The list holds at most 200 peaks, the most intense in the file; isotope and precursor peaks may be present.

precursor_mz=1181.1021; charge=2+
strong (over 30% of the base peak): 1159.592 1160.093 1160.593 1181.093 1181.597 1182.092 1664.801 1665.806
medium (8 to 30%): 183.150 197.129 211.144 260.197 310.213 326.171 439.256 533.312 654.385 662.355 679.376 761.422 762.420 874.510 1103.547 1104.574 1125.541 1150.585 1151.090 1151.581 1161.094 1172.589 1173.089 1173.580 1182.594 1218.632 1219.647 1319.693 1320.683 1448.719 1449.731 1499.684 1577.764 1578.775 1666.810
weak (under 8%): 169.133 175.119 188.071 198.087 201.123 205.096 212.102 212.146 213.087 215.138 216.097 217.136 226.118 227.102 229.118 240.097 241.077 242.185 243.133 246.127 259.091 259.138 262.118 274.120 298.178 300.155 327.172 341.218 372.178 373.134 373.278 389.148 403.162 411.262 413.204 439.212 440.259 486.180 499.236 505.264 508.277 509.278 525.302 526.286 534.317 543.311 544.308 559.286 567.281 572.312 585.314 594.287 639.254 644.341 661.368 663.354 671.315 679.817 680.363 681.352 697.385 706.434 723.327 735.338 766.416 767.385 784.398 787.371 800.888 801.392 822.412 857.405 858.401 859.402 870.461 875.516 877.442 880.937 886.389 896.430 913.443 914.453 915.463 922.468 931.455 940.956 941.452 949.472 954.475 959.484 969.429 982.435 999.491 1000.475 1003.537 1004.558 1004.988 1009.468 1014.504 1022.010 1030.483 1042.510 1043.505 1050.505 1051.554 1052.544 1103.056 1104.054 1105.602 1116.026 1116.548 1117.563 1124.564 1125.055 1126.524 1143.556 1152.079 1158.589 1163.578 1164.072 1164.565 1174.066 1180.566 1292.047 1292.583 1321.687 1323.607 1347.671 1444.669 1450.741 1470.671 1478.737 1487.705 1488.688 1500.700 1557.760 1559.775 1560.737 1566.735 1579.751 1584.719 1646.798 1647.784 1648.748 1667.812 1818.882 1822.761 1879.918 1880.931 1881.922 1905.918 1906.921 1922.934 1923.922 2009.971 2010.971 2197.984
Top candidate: LPVESK[Carbamyl]SEETNTEIVEC[Carbamidomethyl]ILK (confidence 99%)
Modifications: carbamylation on K6 and carbamidomethylation on C17; Formula: C100H169N25O38S; Error: +4.9 ppm; Intensity explained: 53%; Cleavages seen: 17 of 19; Measured neutral mass: 2360.190 Da; Residues whose order the peaks leave open: N11-T12, L19-K20
Interpreted peaks: internal-PV-CO at 169.133; a2 at 183.150; internal-PV at 197.129; internal-TN-H2O at 198.087; internal-VE-CO at 201.123; b2 at 211.144; b2 isotope at 212.146; internal-EI-CO at 215.138; internal-TN at 216.097; internal-VE at 229.118; y2-H2O at 242.185; internal-EI at 243.133; internal-C[Carbamidomethyl]I-CO at 246.127; internal-EE at 259.091; internal-SK[Carbamyl] at 259.138; y2 at 260.197; internal-C[Carbamidomethyl]I at 274.120; b3 at 310.213; internal-PVE at 326.171; internal-PVE isotope at 327.172; y3 at 373.278; internal-VEC[Carbamidomethyl] at 389.148; internal-EC[Carbamidomethyl]I at 403.162; a4 at 411.262; internal-PVES at 413.204; b4 at 439.256; b4 isotope at 440.259; b5-H2O at 508.277; b5-H2O isotope at 509.278; b5 at 526.286; y4 at 533.312; y4 isotope at 534.317; y5-H2O at 644.341; y5 at 662.355; y5 isotope at 663.354; b12-NH3^2+ at 671.315; b6-H2O at 679.376; b12^2+ at 679.817; b6-NH3 at 680.363; b6 at 697.385; b13-H2O^2+ at 735.338; y6 at 761.422; y6 isotope at 762.420; b7-H2O at 766.416; b7-NH3 at 767.385; b14^2+ at 800.888; b14^2+ isotope at 801.392; y7 at 874.510; y7 isotope at 875.516; b8-NH3 at 896.430; y8 at 1003.537; a9 at 1014.504; b9 at 1042.510; b9 isotope at 1043.505; y19-NH3^2+ at 1116.026; y19^2+ at 1124.564; b10-H2O at 1125.541; b10-NH3 at 1126.524; b10 at 1143.556; precursor-NH3^2+ at 1172.589; precursor-NH3^2+ isotope at 1173.089; precursor^2+ at 1181.093; precursor^2+ isotope at 1181.597; precursor^2+ 2nd isotope at 1182.092; precursor^2+ 3rd isotope at 1182.594; y10 at 1218.632; y11 at 1319.693; y12 at 1448.719; y12 isotope at 1449.731; y12 2nd isotope at 1450.741; b13-NH3 at 1470.671; b13 at 1487.705; y13-H2O at 1559.775; y13-NH3 at 1560.737; y13 at 1577.764; y13 isotope at 1578.775; y14-H2O at 1646.798; y14-NH3 at 1647.784; y14 at 1664.801; y14 isotope at 1665.806; y14 2nd isotope at 1666.810; y14 3rd isotope at 1667.812; y15-NH3 at 1818.882; y16-NH3 at 1905.918; y16 at 1922.934; y16 isotope at 1923.922

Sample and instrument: Taxon: Homo sapiens. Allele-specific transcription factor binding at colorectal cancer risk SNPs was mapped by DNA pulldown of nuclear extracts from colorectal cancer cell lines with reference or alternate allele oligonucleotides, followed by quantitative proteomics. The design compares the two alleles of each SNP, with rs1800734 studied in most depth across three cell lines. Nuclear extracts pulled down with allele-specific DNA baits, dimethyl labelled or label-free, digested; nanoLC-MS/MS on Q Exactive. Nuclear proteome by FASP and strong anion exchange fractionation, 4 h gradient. Conditions of this sample: strain: LoVo. Cleaved with trypsin. Fragmentation technique: HCD.